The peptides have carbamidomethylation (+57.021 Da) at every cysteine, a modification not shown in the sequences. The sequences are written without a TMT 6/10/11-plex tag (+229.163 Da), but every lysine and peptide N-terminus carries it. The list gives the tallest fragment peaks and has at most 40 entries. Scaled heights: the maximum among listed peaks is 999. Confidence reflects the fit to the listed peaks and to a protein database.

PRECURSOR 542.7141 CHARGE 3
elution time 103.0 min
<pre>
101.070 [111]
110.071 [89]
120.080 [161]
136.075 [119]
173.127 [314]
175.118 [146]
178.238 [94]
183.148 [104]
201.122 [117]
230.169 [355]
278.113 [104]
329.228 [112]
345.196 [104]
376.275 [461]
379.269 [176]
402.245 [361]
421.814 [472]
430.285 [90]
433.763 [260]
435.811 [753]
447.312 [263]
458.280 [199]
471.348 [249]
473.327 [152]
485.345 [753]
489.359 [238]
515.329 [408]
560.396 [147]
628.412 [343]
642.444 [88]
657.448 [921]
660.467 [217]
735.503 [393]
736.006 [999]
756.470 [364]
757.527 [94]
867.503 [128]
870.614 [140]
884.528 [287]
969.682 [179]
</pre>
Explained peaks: 376.275 = y1 +K | 447.312 = y2 +A | 560.396 = y3 +L | 657.448 = y4 +P | 329.228 = y4^2+ | 642.444 = y8^2+ | 757.527 = b3 +LKG | 379.269 = b3^2+ | 870.614 = b4 +I | 435.811 = b4^2+ | 969.682 = b5 +V | 485.345 = b5^2+ | 430.285 = y2-NH3 | 230.169 = whole tag
Likeliest peptide: LKGIVPLAK (99%)
Calculated monoisotopic mass: 1625.1212 Da; Precursor error: -0.5 ppm; Cleavages seen: 7 of 8; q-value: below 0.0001; Protein match: Protein disulfide-isomerase (PDIA3, A0ABI8ACP4); Location: 74-82; Taxon: Felis catus; Residues the ladder does not order: K2-G3

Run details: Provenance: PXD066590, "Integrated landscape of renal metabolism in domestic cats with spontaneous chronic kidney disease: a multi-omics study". Organism: Felis catus. Recorded for this sample: material: kidney cortex. The digest was prepared with trypsin. These spectra were measured on Orbitrap Fusion Lumos.